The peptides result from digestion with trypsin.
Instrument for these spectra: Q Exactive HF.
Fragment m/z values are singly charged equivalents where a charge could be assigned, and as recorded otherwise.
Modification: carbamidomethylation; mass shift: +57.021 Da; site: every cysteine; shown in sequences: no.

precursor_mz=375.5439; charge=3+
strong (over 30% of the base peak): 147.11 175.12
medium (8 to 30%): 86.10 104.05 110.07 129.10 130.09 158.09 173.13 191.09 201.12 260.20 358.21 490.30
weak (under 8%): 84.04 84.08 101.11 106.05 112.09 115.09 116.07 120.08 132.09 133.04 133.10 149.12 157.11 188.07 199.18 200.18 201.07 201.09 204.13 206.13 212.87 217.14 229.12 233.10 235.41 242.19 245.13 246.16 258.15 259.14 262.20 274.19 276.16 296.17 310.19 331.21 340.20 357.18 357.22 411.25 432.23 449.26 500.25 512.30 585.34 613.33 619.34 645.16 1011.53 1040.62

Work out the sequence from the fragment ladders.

Precursor: m/z 375.5439; charge: 3+; neutral mass: 1123.610 Da.

Stepping through the y ions from the C-terminus, beginning from water plus a proton (19.018):
y1 175.12: +156.10 = R
y2 274.19: +99.07 = V
y3 411.25: +137.06 = H
y4 512.30: +101.05 = T
y 1011.53: +499.23 = residues left unassigned
MH+ - last y ion: 113.09 = L/I

Reading from the N-terminal end, the b series starts at a proton (1.007):
b2 229.12: +228.11 = possibly D + L/I, or E + V, or M + P
b4 500.25: +271.13 = possibly D + R
b5 613.33: +113.08 = L/I

b 229.12 plus y 1011.53 differs from the neutral mass plus two protons by 115.03 = D

That gives LD[gap 271.13]LTHVR; these steps do not settle the rest. Mass does not tell L from I, so L stands for either.

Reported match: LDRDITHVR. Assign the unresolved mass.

271.13 = RD (calculated 271.128)
Peptide mass: 1123.610 Da (calculated).

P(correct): 99%
Fragment matches:
| m/z | ion |
|---|---|
| 175.12 | y1 |
| 86.10 | imm. L/I |
| 201.12 | a2 |
| 110.07 | imm. H |
| 158.09 | y1-NH3 |
| 112.09 | imm. R-NH3 |
| 274.19 | y2 |
| 500.25 | b4 |
| 1011.53 | y8 |
| 411.25 | y3 |
| 229.12 | b2 |
| 206.13 | y3 2+ |
| 357.22 | a3 |
| 512.30 | y4 |
| 613.33 | b5 |
| 585.34 | a5 |
| 157.11 | y1-H2O |